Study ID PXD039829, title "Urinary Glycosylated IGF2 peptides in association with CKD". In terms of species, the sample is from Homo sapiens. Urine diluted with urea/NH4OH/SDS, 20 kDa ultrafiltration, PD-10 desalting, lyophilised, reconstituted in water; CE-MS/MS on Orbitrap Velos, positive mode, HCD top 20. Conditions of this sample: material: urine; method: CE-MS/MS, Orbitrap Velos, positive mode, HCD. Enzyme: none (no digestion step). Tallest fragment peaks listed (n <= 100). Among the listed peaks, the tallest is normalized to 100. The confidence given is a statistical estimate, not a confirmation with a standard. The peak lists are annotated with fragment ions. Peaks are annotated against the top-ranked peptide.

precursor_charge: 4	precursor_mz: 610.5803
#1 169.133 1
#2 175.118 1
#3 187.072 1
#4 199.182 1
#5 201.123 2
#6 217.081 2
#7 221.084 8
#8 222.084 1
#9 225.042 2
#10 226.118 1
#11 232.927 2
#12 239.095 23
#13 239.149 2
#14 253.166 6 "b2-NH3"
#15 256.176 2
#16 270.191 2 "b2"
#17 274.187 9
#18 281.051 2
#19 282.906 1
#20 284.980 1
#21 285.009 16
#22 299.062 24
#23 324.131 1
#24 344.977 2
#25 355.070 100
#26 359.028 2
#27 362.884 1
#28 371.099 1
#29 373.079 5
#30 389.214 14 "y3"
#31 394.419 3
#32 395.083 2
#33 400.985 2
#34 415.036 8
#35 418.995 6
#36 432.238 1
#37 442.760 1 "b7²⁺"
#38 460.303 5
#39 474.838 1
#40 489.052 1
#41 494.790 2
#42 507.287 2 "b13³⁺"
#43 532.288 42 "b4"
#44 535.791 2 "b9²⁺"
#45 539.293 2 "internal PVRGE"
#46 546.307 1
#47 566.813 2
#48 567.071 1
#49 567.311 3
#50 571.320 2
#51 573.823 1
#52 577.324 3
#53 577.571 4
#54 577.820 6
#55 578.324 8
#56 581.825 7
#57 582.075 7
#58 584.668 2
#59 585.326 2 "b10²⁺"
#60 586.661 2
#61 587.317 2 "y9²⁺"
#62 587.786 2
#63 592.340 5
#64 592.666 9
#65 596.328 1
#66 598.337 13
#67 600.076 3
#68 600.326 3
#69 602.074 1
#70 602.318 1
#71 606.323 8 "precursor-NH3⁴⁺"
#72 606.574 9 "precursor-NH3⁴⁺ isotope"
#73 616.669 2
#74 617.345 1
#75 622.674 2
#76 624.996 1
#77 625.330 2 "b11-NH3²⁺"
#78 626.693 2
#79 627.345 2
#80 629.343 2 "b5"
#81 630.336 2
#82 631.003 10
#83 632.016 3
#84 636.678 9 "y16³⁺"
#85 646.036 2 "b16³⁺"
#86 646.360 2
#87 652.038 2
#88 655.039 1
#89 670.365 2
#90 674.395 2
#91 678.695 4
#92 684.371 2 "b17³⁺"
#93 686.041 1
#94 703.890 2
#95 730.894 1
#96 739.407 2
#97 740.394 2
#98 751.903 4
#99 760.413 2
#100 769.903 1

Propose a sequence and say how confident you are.
LRFDPVRGEVPPRYPRDVRD (prob. 99%)

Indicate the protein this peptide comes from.
Hemopexin (HPX, P02790), residues 207 to 226.

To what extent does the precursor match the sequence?
Calculated m/z: 610.5806; error: -0.4 ppm.

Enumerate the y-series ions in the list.
y3, y9 and y16.